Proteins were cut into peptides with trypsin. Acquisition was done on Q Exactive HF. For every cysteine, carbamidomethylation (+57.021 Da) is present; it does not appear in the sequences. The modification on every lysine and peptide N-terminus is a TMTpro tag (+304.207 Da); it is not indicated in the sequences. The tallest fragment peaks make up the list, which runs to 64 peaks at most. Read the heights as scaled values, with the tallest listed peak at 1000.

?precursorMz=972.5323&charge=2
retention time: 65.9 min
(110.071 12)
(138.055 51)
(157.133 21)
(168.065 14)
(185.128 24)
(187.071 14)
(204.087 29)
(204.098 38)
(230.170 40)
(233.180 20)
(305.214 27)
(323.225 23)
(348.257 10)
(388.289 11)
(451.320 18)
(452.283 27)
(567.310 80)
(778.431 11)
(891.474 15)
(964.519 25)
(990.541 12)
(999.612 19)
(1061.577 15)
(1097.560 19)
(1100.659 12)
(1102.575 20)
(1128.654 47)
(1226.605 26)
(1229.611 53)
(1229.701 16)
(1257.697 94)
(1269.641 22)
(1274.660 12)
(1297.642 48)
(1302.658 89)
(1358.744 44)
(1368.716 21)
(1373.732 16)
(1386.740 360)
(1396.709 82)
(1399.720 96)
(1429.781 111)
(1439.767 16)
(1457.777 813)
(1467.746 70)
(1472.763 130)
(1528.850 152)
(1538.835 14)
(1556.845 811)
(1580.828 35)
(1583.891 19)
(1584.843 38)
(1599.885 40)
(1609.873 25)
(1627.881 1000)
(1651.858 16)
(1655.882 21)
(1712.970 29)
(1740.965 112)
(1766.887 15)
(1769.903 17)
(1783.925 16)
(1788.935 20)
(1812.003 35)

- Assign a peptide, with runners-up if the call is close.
  FDKEEEAVAIAN
Reliability: 99%

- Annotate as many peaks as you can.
  157.133,internal-AI-CO
185.128,internal-AI
187.071,y2-NH3
204.098,y2
305.214,tag ion
452.283,b1
567.310,b2
999.612,b3
1100.659,a4
1128.654,b4
1229.701,a5
1257.697,b5
1358.744,a6
1386.740,b6
1429.781,a7
1439.767,b7-H2O
1457.777,b7
1528.850,a8
1538.835,b8-H2O
1556.845,b8
1599.885,a9
1609.873,b9-H2O
1627.881,b9
1712.970,a10
1740.965,b10
1812.003,b11

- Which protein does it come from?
  Succinate-semialdehyde dehydrogenase, mitochondrial (Aldh5a1, P51650), residues 437 to 448.

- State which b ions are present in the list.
  b1, b2, b3, b4, b5, b6, b7, b8, b9, b10 and b11.

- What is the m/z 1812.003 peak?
  m/z 1812.003 corresponds to b11, i.e. the first 11 residues (FDKEEEAVAIA), charge 1+.